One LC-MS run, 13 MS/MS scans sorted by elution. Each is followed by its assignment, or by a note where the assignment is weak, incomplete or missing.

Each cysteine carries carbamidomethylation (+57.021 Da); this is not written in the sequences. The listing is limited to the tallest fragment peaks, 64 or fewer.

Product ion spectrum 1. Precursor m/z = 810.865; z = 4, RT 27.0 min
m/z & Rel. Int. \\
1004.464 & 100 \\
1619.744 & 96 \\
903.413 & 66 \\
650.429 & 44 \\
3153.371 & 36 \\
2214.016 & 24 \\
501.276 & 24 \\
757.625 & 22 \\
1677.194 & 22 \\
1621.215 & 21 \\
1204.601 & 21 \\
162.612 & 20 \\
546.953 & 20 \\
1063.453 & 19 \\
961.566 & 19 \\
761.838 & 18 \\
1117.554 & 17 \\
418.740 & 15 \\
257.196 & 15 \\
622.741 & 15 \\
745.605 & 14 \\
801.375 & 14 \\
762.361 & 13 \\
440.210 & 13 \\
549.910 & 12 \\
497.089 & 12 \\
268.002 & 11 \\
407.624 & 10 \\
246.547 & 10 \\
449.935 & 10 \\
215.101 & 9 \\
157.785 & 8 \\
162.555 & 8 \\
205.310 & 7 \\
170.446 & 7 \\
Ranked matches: none found
Observed mass: 3239.431 Da

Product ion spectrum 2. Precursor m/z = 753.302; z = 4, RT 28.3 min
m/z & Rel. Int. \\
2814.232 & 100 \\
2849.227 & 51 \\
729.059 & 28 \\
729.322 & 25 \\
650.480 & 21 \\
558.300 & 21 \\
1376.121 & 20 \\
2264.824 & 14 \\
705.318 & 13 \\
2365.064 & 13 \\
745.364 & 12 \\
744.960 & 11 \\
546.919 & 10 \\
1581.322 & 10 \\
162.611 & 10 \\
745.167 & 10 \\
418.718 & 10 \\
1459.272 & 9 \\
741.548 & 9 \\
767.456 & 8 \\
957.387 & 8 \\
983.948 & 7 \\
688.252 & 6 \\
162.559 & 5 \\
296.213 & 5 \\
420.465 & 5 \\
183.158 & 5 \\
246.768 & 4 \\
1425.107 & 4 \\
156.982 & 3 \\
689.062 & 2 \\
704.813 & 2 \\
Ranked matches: unassigned
Observed mass: 3009.179 Da

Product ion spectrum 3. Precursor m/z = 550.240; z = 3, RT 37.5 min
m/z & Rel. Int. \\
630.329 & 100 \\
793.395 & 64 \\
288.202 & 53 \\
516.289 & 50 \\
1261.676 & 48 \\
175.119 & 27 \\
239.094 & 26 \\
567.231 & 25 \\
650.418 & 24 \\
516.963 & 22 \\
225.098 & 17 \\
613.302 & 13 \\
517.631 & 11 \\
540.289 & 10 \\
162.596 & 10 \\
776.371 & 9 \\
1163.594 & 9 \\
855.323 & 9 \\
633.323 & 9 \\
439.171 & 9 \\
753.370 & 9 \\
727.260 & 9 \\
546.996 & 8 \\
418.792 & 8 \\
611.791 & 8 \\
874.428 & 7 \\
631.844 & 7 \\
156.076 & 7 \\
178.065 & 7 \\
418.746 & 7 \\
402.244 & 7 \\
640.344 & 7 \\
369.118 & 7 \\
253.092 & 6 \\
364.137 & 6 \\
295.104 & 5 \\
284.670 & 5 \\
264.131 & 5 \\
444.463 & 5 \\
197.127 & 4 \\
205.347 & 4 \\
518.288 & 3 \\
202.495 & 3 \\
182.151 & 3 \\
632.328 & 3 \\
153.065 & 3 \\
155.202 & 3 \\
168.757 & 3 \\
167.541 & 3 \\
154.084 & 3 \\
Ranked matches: no reliable match
Observed mass: 1647.698 Da

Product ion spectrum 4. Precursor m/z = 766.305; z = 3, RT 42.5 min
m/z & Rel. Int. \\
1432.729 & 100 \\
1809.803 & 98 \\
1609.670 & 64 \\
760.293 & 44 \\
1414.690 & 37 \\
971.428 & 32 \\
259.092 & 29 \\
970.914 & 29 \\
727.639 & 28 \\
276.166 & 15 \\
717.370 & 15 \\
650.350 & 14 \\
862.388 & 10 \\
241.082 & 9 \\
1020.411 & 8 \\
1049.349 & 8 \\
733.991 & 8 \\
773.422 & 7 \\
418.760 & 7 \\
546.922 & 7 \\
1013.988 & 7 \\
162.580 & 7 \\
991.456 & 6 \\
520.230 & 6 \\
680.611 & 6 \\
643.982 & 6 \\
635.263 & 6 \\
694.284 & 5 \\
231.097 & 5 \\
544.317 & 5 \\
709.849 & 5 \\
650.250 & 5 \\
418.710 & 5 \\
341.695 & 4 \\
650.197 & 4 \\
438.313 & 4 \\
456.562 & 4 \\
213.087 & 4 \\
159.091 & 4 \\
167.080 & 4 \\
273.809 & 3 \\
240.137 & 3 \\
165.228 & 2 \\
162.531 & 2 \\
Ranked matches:
  EEMSIARPHVS(+79.97)DDDDDETR: 0.75
  another sequence or form: 0.25
Observed mass: 2295.893 Da
Ions assigned: {"276.166": "y2", "520.230": "y4", "635.263": "y5", "259.092": "b2", "1049.349": "y9-H3PO4", "1609.670": "y14-H3PO4", "1809.803": "y16-H3PO4", "970.914": "y17-H3PO4 2+", "241.082": "b2-H2O", "231.097": "a2", "760.293": "parent-H2O 3+"}

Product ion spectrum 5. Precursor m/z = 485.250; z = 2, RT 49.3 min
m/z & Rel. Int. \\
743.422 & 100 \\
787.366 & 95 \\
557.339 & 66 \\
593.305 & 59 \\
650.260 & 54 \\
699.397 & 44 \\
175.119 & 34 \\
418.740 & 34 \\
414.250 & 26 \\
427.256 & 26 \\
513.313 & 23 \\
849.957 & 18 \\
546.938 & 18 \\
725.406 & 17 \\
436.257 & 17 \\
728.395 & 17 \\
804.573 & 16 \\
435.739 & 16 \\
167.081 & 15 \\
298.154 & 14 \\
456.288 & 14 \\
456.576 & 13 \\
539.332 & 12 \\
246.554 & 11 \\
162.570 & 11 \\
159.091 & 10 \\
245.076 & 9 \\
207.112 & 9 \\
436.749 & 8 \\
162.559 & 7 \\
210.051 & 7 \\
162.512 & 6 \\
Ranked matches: no confident match
Observed mass: 968.485 Da

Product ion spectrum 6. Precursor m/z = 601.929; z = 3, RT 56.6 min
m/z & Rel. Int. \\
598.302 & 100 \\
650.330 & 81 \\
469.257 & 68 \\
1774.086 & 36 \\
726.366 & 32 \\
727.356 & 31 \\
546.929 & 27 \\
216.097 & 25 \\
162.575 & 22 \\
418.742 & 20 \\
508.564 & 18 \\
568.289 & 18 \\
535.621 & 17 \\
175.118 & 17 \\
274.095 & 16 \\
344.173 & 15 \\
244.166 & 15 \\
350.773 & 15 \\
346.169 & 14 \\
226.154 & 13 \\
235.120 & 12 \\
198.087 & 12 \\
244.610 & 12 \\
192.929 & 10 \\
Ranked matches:
  TNIHTS(+79.97)ESQQEFFR: 0.35
  TNIHTSES(+79.97)QQEFFR: 0.30
  TNIHT(+79.97)SESQQEFFR: 0.20
  T(+79.97)NIHTSESQQEFFR: 0.05
Observed mass: 1802.765 Da
Ions assigned under the best match: {"175.118": "y1", "469.257": "y3", "598.302": "y4", "726.366": "y5", "216.097": "b2", "198.087": "b2-H2O"}

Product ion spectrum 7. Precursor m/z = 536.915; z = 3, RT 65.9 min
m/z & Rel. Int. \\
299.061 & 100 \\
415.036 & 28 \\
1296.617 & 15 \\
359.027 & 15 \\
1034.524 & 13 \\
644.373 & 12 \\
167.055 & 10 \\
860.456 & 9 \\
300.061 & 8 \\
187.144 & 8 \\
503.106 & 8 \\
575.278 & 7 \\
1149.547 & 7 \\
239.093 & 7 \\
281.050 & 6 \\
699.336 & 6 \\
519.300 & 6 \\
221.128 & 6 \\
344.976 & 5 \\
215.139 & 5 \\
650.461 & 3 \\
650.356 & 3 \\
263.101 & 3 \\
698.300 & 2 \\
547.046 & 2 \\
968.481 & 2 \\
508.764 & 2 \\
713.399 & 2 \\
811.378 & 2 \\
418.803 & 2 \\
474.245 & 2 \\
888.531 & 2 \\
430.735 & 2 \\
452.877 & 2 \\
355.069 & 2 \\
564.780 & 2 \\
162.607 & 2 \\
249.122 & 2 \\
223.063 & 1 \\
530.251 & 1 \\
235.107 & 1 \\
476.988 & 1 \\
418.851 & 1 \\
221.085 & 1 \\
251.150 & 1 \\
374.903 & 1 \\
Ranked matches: unknown
Observed mass: 1607.723 Da

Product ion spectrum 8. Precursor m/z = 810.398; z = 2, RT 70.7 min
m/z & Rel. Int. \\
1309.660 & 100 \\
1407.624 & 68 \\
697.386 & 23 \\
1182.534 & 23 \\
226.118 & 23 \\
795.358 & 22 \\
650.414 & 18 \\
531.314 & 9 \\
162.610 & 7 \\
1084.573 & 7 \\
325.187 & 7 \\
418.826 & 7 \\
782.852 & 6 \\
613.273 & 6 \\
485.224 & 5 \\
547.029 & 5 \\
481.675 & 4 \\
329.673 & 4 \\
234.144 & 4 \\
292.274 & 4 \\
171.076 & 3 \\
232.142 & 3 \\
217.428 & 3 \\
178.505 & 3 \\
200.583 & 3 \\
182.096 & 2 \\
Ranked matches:
  LVPQVCQPS(+79.97)PSLSK: 0.85
  another sequence or form: 0.15
Observed mass: 1618.781 Da
Ions assigned: {"234.144": "y2", "531.314": "y5", "795.358": "y7", "1182.534": "y10", "1407.624": "y12", "697.386": "y7-H3PO4", "1309.660": "y12-H3PO4", "226.118": "internal PQ", "325.187": "internal VPQ", "613.273": "internal PQVCQ"}

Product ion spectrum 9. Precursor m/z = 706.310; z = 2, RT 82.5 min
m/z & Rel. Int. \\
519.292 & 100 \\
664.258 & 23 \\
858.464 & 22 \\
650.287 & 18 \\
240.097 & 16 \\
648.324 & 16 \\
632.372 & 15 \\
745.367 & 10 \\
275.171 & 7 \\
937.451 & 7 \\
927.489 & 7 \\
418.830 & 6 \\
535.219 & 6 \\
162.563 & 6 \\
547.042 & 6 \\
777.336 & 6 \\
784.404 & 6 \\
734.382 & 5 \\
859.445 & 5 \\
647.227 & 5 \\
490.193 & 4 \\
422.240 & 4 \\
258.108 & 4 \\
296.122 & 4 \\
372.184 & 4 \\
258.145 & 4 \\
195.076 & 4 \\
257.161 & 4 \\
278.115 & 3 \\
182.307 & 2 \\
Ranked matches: unassigned
Observed mass: 1410.605 Da

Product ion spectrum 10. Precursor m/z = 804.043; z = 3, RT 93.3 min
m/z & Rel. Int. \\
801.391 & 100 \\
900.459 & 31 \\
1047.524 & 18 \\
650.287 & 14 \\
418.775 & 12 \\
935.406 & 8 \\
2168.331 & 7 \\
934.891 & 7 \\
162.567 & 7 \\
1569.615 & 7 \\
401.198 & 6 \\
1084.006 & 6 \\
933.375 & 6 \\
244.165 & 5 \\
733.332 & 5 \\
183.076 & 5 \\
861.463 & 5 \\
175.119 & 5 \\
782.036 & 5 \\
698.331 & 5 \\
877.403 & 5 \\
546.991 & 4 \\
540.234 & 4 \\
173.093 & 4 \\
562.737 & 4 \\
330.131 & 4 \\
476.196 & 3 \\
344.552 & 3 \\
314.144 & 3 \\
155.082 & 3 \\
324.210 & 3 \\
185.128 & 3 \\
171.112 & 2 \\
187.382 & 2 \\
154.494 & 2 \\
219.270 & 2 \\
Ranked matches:
  EDS(+79.97)LRQAAVANQFVPMNTNPK: 0.90
Observed mass: 2409.107 Da
Ions assigned: {"244.165": "y2", "801.391": "y7", "401.198": "y7 2+", "900.459": "y8", "1047.524": "y9", "476.196": "b8 2+", "933.375": "b8-H2O", "171.112": "internal AV", "314.144": "internal ANQ"}

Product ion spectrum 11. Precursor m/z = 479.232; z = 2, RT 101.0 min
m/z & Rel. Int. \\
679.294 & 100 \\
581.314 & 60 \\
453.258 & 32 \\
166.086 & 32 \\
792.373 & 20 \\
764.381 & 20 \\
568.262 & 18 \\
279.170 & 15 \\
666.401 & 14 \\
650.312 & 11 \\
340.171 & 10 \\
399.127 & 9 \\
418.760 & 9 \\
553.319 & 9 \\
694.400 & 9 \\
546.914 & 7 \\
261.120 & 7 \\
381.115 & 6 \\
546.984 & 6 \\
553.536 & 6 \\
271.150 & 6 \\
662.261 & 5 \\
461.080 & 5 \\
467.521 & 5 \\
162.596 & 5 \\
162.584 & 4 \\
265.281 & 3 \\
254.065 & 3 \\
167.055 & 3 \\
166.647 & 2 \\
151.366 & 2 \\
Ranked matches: unassigned
Observed mass: 956.449 Da

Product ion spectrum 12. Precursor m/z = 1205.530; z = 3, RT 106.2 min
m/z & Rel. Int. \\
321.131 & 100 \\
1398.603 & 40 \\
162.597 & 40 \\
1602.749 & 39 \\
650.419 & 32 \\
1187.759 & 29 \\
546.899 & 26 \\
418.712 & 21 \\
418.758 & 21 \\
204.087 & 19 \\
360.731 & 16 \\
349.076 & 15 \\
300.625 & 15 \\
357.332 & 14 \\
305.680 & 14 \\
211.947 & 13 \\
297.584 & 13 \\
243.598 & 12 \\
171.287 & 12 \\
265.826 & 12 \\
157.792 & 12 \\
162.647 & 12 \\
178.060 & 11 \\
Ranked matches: unassigned
Observed mass: 3613.568 Da

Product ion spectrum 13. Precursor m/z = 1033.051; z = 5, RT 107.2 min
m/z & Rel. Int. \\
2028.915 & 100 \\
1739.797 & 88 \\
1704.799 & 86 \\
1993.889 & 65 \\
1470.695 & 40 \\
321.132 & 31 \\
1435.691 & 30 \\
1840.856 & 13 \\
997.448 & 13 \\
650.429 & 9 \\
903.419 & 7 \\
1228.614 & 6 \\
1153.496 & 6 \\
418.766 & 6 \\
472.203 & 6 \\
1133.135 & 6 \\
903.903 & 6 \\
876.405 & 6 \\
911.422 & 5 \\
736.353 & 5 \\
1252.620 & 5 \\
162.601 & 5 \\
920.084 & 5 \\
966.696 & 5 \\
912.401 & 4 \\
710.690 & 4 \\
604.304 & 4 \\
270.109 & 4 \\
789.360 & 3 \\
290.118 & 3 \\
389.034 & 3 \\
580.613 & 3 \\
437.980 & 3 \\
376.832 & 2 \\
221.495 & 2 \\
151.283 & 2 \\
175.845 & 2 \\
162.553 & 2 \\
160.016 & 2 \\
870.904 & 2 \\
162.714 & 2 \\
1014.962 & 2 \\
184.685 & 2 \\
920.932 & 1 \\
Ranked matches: not identified
Observed mass: 5160.219 Da

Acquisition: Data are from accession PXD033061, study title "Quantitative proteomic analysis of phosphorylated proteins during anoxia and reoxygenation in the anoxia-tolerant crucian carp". The sample analysed here came from Carassius carassius. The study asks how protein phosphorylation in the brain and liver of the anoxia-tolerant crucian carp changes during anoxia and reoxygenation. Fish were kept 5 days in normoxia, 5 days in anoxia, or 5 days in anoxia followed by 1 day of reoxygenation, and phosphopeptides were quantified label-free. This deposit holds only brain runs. Protease for the digest: trypsin. Source instrument: Q Exactive.